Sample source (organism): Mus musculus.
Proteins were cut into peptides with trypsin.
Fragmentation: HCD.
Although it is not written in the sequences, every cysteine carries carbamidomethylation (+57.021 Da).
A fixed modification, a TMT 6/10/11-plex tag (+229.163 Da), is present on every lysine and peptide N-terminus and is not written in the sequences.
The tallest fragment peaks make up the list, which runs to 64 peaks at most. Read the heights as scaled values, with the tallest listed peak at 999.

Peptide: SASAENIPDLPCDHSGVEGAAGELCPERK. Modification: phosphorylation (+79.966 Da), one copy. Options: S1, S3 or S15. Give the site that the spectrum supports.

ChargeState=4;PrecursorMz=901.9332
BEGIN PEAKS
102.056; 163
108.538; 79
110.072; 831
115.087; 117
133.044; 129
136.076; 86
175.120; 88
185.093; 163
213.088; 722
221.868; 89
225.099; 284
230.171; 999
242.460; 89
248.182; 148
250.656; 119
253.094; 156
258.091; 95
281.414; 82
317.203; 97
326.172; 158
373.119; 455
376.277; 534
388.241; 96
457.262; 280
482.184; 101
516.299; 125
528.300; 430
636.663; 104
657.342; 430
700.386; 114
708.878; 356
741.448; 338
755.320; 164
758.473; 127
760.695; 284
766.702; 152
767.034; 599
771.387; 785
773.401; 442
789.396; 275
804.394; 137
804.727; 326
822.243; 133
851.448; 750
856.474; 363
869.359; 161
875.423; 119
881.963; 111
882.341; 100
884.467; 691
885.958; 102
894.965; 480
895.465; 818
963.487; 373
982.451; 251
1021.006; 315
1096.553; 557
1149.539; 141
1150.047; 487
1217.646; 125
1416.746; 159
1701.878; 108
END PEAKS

SAS[Phospho]AENIPDLPCDHSGVEGAAGELCPERK, modified at S3. Checked against b1+ at 317.203 and b2+ at 388.241: S3 fits, no fit for S1. The assignment to S3 agrees with y15++ at 894.965, y16++ at 963.487 and y17++ at 1021.006, while the assignment to S15 does not.

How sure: confident, 98%
What each peak is:
E immonium 102.056
H immonium 110.072
C(cam) immonium 133.044
PD-CO internal 185.093
PD internal 213.088
HS internal 225.099
whole tag 230.171
DH internal 253.094
PC internal 258.091
b1+ 317.203
IPD internal 326.172
PCD internal 373.119
y1+ 376.277
b2+ 388.241
b3-H3PO4+ 457.262
y6++ 516.299
b4-H3PO4+ 528.300
b5-H3PO4+ 657.342
y11++ 708.878
y4-NH3+ 741.448
b5+ 755.320
y4+ 758.473
y19+++ 766.702
b6-H3PO4+ 771.387
y12++ 773.401
y20+++ 804.394
y20+++ 13C 804.727
y14++ 851.448
b6+ 869.359
b7-H3PO4+ 884.467
y15-H2O++ 885.958
y15++ 894.965
y15++ 13C 895.465
y16++ 963.487
b7+ 982.451
y17++ 1021.006
b9-H3PO4+ 1096.553
y19++ 1149.539
y8+ 1217.646
y11+ 1416.746
y14+ 1701.878